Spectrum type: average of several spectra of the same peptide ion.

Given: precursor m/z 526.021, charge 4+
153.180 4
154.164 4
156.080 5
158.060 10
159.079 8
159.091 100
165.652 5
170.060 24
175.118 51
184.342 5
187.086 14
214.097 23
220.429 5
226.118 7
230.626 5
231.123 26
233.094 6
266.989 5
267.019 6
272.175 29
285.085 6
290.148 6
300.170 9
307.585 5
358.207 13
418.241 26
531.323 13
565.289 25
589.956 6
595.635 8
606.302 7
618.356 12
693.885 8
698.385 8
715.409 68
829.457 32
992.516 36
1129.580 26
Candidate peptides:
1. IWWDDKKHYNPSLKDR (99%)
Mods: none; Backbone bonds with an ion: 10 of 15; Order taken from the database: I1-W2, W3-K7
Labelled peaks: imm. W (159.091) | y1 (175.118) | a2 (272.175) | y2 (290.148) | b2 (300.170) | y6++ (358.207) | y3 (418.241) | y4 (531.323) | y9++ (565.289) | y5 (618.356) | y6-NH3 (698.385) | y6 (715.409) | y7 (829.457) | y8 (992.516) | y9 (1129.580)

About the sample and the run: Acquired with HCD fragmentation.